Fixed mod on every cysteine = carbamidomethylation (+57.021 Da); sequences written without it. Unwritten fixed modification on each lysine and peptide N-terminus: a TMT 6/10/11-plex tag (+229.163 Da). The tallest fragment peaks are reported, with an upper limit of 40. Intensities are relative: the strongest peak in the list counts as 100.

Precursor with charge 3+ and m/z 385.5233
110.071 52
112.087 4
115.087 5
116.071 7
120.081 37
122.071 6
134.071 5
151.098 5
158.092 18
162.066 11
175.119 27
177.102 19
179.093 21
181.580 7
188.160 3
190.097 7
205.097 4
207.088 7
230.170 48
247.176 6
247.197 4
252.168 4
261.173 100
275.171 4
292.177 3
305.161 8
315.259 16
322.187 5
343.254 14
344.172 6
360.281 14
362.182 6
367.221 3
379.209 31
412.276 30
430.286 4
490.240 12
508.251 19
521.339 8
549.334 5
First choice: LS(ph)HEGFR [almost certain, 99%]
Molecular formula: C45[13C]4H77N13[15N]O16P | Share of listed intensity explained: 60% | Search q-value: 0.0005 | Protein match: 26S protease regulatory subunit 6A, putative (PF3D7_1130400, Q8II60) | Residues: 105-111 | Taxon: Plasmodium falciparum | Measured neutral mass: 1153.548 Da | Order not shown by the fragments: S2-H3
Annotation: 110.07 imm. H, 112.09 imm. R-NH3, 120.08 imm. F, 158.09 y1-NH3, 175.12 y1, 177.10 int GF-CO, 205.10 int GF, 230.17 cleaved tag, 275.17 b3-H3PO4²⁺, 305.16 y2-NH3, 315.26 a1, 322.19 y2, 343.25 b1, 362.18 y3-NH3, 379.21 y3, 412.28 b2-H3PO4, 490.24 y4-H2O, 508.25 y4, 549.33 b3-H3PO4

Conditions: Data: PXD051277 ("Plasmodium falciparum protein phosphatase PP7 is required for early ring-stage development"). This sample is of Plasmodium falciparum 3D7 origin. Sample conditions: strain: 3D7 DiCre PP7-HA:loxP; material: schizonts (saponin-lysed parasite pellet); medium: RPMI 1640 with Albumax II in human erythrocytes; extract: SMOAC phosphopeptide enrichment, basic reversed-phase fractionation; tmt channels: vehicle (DMSO) vs rapamycin-induced PP7 disruption, 5 each; fraction: fraction 4. enzyme=trypsin. The instrument was Orbitrap Eclipse, and the fragmentation method was HCD.